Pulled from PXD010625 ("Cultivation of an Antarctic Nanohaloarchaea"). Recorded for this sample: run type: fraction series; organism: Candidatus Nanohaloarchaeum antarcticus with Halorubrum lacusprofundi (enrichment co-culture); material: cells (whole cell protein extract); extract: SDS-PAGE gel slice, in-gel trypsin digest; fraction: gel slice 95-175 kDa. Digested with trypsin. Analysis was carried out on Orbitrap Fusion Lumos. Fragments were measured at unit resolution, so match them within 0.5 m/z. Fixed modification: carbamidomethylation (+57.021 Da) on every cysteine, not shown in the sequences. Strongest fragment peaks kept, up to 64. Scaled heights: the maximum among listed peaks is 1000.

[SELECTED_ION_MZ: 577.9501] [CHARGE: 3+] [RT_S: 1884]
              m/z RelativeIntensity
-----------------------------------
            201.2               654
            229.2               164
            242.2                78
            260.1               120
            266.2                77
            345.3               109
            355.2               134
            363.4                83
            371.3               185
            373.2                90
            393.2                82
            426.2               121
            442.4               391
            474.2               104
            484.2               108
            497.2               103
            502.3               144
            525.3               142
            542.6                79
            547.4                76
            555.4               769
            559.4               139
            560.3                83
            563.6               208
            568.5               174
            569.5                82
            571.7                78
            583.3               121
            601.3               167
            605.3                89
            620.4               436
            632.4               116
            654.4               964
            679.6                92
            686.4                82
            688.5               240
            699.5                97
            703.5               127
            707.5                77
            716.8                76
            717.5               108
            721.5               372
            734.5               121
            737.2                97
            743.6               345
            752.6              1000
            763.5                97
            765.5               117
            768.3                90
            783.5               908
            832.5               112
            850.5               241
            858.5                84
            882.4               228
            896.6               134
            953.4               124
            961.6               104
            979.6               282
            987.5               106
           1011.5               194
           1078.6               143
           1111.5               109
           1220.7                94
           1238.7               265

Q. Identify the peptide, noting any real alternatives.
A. DIAGHCVEETGGLFVK (99%)

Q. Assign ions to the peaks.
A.
- y14++, 752.6
- b6, 654.4
- a2, 201.2
- y6, 620.4
- y7, 721.5
- y14-H2O++ or b14++, 743.6
- y9, 979.6
- y11, 1238.7
- y8, 850.5
- y12++, 688.5
- b8, 882.4
- b9, 1011.5
- b2, 229.2
- y10, 1078.6
- y7-H2O, 703.5
- y8-H2O, 832.5
- y3, 393.2
- y13++, 716.8

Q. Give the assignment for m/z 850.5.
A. m/z 850.5 is due to y8, that is, the last 8 residues (ETGGLFVK), charge 1+.

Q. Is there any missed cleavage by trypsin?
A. No.

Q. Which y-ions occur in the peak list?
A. y3, y6, y7, y8, y9, y10, y11, y12, y13 and y14.